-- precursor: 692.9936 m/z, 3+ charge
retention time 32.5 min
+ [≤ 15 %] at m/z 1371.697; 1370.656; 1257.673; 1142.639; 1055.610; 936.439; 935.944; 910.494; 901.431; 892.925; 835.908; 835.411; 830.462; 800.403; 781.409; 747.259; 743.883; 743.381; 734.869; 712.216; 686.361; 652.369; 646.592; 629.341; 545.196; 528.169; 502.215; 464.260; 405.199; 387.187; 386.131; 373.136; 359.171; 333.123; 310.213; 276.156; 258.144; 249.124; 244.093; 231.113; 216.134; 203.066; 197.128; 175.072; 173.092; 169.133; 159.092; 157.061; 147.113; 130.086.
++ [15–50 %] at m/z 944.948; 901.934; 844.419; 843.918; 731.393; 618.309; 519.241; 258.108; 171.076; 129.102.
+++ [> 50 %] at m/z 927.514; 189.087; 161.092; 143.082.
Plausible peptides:
- STSDSNNNDSKPVLVNEEK: 0.99
Precursor mass error: -0.8 ppm; Intensity explained: 82%; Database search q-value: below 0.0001; Protein match: Uncharacterized protein LOC113496765 (LOC113496765, A0A7E5VU75); Neutral mass: 2075.959 Da; Order not shown by the fragments: S1-T2, S3-D4
Fragment matches: 147.11 y1, 276.16 y2, 405.20 y3, 519.24 y4, 618.31 y5, 731.39 y6, 830.46 y7, 927.51 y8, 464.26 y8²⁺, 1055.61 y9, 1142.64 y10, 1257.67 y11, 629.34 y11²⁺, 686.36 y12²⁺, 743.38 y13²⁺, 800.40 y14²⁺, 843.92 y15²⁺, 944.95 y17²⁺, 189.09 b2, 129.10 y1-H2O, 130.09 y1-NH3, 258.14 y2-H2O, 387.19 y3-H2O, 502.22 y4-NH3, 910.49 y8-NH3, 734.87 y13-NH3²⁺, 835.41 y15-NH3²⁺, 892.93 y16-NH3²⁺, 935.94 y17-H2O²⁺, 936.44 y17-NH3²⁺, 171.08 b2-H2O, 258.11 b3-H2O, 373.14 b4-H2O, 161.09 a2, 169.13 int. PV-CO, 175.07 int. SD-CO, 197.13 int. PV, 203.07 int. SD, 216.13 int. SK, 244.09 int. NE, 310.21 int. PVL, 652.37 int. PVLVNE, 743.88 y13²⁺ isotope, 835.91 y15-NH3²⁺ isotope, 844.42 y15²⁺ isotope

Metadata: Taxonomy: Trichoplusia ni. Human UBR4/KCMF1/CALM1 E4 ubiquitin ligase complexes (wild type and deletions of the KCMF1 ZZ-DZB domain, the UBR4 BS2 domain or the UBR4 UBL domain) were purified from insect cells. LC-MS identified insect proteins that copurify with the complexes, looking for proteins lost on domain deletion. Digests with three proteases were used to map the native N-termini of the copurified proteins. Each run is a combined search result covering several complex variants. Conditions of this sample: strain: High Five cells; material: purified recombinant human UBR4/KCMF1/CALM1 complex with copurified insect proteins; extract: HisTrap affinity and size-exclusion purification. The peptides come from proteins digested with trypsin. The peptide ions were fragmented by HCD; the mass spectrometer was Orbitrap Exploris 480.